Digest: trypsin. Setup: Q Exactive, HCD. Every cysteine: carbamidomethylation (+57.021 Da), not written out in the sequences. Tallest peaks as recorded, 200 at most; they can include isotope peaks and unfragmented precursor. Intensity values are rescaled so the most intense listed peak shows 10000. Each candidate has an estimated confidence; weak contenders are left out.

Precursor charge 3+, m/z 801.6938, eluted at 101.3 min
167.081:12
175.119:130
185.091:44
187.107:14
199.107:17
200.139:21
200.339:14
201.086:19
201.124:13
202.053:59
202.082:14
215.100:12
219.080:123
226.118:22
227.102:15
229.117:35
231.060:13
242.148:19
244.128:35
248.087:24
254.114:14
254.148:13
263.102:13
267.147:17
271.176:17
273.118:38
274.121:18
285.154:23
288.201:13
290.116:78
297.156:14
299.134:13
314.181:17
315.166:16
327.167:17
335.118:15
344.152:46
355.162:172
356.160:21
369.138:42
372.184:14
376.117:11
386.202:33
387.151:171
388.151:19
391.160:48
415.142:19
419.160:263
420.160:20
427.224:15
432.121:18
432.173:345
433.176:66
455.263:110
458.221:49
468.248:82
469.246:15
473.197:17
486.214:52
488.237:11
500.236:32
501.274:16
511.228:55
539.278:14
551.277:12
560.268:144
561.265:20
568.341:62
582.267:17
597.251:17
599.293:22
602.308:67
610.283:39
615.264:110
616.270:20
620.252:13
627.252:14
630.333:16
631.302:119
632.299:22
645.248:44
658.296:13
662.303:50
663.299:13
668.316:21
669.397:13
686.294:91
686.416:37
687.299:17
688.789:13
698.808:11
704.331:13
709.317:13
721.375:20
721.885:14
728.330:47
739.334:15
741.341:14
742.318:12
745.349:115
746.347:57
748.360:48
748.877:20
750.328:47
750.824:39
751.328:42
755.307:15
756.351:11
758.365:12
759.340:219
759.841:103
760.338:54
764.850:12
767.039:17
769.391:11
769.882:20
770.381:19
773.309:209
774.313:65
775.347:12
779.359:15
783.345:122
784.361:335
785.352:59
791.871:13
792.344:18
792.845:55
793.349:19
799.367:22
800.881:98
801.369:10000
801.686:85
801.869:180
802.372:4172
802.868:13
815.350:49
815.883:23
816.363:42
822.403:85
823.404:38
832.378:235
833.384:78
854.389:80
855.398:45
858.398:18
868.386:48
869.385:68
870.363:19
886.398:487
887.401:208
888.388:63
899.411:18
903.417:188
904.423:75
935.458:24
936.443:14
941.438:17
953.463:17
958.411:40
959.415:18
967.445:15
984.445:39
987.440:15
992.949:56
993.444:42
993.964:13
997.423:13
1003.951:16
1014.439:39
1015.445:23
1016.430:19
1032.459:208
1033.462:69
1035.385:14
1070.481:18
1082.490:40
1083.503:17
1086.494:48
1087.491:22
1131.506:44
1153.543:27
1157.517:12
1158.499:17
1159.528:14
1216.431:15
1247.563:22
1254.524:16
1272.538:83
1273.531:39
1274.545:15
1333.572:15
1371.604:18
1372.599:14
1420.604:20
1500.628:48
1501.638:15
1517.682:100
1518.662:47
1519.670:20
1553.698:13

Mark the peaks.
y2 at 248.087 | y3 at 335.118 | y4 at 432.173 | y5 at 560.268 | y6 at 631.302 | y7 at 745.349 | y8 at 832.378 | y9 at 903.417 | y10 at 1032.459 | y13 at 1333.572 | y14 at 1420.604 | y15 at 1517.682 | y15^2+ at 759.340 | y16^2+ at 815.883 | y19^2+ at 992.949 | b2 at 219.080 | b3 at 290.116 | b4 at 419.160 | b6 at 645.248 | b7 at 773.309 | b8 at 886.398 | b10 at 1070.481 | b11 at 1157.517 | b12 at 1272.538 | b13 at 1371.604 | b14 at 1500.628 | y2-NH3 at 231.060 | y4-NH3 at 415.142 | y7-NH3 at 728.330 | y8-NH3 at 815.350 | y10-H2O at 1014.439 | y12-NH3^2+ at 615.264 | y13-H2O^2+ at 658.296 | y15-H2O^2+ at 750.328 | y19-NH3^2+ at 984.445 | b3-CH4SO at 226.118 | b4-CH4SO at 355.162 | b6-H2O at 627.252 | b7-CH4SO at 709.317 | b7-H2O at 755.307 | b8-CH4SO at 822.403 | b8-H2O at 868.386 | b8-NH3 at 869.385 | b12-H2O at 1254.524 | b15-H2O at 1553.698 | a8 at 858.398 | prec^3+ at 801.686 | PS-H2O internal at 167.081 | PS internal at 185.091 | DV-CO internal at 187.107 | EP-CO internal at 199.107 | AK internal at 200.139 | AE internal at 201.086 | VE-CO internal at 201.124 | SN internal at 202.082 | DV internal at 215.100 | EP internal at 227.102 | VE internal at 229.117 | QL internal at 242.148 | ASN internal at 273.118 | PSN internal at 299.134 | NAK internal at 314.181 | PSSD internal at 387.151 | PEQL internal at 468.248 | PSSD internal isotope at 388.151 | b4 isotope at 420.160 | y4 isotope at 433.176 | y7 isotope at 746.347 | y15-H2O^2+ isotope at 750.824 | y15-H2O^2+ 2nd isotope at 751.328 | y15^2+ isotope at 759.841 | y15^2+ 2nd isotope at 760.338 | b7 isotope at 774.313 | b8-CH4SO isotope at 823.404 | y8 isotope at 833.384 | b8 isotope at 887.401 | y9 isotope at 904.423 | y19^2+ isotope at 993.444 | y10-H2O isotope at 1015.445 | y10 isotope at 1033.462 | b12 isotope at 1273.531 | b13 isotope at 1372.599 | b14 isotope at 1501.638

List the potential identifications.
1) AM(ox)AEPEQLPSSDVEASNAKPSND - secure

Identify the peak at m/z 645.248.
The ion b6 gives the peak at m/z 645.248; it corresponds to the first 6 residues (AMAEPE), charge 1+.